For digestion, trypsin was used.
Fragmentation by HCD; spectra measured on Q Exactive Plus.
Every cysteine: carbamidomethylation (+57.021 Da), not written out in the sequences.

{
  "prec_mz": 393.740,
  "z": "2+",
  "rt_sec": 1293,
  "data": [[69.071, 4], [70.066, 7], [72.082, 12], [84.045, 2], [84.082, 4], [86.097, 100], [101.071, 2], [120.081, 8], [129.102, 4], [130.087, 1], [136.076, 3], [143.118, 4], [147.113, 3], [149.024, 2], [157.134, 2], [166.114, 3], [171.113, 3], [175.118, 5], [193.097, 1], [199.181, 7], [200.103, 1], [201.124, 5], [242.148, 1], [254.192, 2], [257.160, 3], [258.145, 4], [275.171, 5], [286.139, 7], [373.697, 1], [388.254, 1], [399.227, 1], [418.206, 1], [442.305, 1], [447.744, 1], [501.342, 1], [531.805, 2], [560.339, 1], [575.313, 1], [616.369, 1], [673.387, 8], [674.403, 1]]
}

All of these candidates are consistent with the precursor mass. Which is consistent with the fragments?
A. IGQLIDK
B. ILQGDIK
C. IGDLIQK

Selected: C, IGDLIQK. In terms of matched b and y ions, the counts are 4 for A, 2 for B and 9 for C.

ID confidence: 0.99
Assigned peaks: 86.097 L/I immonium; 673.387 y6; 286.139 b3; 275.171 y2; 84.082 K-17 immonium; 258.145 a3; 129.102 y1-18; 143.118 a2; 147.113 y1; 257.160 y2-18; 171.113 b2; 84.045 Q-17 immonium; 101.071 Q immonium; 130.087 y1-17; 501.342 y4; 399.227 b4; 616.369 y5; 388.254 y3; 242.148 internal IQ